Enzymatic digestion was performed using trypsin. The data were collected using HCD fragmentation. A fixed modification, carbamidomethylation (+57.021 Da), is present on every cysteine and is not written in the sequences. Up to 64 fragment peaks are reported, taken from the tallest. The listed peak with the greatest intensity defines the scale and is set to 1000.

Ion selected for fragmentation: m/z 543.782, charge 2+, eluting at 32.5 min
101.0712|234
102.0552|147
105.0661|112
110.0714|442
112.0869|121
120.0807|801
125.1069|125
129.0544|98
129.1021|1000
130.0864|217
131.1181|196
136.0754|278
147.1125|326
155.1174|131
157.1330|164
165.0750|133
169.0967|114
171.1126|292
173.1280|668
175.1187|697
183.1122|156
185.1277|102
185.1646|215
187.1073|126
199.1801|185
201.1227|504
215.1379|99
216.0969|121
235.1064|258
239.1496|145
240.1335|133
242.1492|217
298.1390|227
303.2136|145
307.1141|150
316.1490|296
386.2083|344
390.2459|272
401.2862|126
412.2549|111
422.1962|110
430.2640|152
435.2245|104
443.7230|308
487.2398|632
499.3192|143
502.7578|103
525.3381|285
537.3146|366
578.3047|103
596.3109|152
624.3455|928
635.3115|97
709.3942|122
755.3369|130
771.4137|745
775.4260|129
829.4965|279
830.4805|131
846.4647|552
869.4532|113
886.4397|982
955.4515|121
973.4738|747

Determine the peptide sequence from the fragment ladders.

The neutral mass calculated from the precursor m/z 543.782 and charge 2+ is 1085.549 Da.

y ladder (C-terminus first), start = water + proton (19.018):
y1 175.1187: +156.1009 = R
y2 303.2136: +128.0949 = K
y3 390.2459: +87.0323 = S
y4 537.3146: +147.0687 = F
y5 624.3455: +87.0309 = S
y6 771.4137: +147.0682 = F
y7 886.4397: +115.0260 = D
y8 973.4738: +87.0341 = S
Mass difference, last y ion to MH+: 113.08 = L/I

b ions read from the N-terminal end; the starting point is a proton (1.007):
b2 201.1227: +200.1154 = a gap, perhaps L/I + S, or T + V
b3 316.1490: +115.0263 = D

The matching sequence is LSDFSFSKR, which has a calculated mass of 1085.551 Da. These steps cannot tell L from I.

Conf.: 0.99
Assigned peaks:
  112.0869 imm(R-NH3)
  120.0807 imm(F)
  173.1280 a2
  175.1187 y1
  183.1122 b2-H2O
  201.1227 b2
  235.1064 int FS
  298.1390 b3-H2O
  303.2136 y2
  316.1490 b3
  386.2083 y6^2
  390.2459 y3
  443.7230 y7^2
  487.2398 y8^2
  537.3146 y4
  624.3455 y5
  771.4137 y6
  886.4397 y7
  973.4738 y8